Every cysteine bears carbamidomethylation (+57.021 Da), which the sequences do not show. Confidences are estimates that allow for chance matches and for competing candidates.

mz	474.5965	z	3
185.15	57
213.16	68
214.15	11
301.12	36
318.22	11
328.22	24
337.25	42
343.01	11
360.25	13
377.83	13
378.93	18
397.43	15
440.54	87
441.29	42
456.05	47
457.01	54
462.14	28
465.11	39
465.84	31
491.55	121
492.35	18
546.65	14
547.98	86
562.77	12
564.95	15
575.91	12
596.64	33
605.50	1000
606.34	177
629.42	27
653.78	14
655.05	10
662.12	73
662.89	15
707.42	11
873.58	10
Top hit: VLDITPTEIHQR (confidence 90%)
Calculated mass: 1420.7674 Da
Backbone bonds with an ion: 4 of 11
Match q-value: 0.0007
Observed mass: 1420.768 Da
Assigned peaks: 491.55 -> y8 2+, 547.98 -> y9 2+, 605.50 -> y10 2+, 662.12 -> y11 2+, 213.16 -> b2, 328.22 -> b3, 185.15 -> a2, 440.54 -> y7 2+ or y3

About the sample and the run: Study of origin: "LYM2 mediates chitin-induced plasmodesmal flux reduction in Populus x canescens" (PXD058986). The biological source of the sample is Populus tremula x Populus alba. Recorded for this sample: strain: INRA 717-1B4; material: leaf; extract: chitin bead affinity pull-down, SDS-PAGE gel slice in-gel tryptic digest. Protease used: trypsin. The mass spectrometer was LTQ Orbitrap Velos. Expect fragment mass errors of up to 0.5 m/z.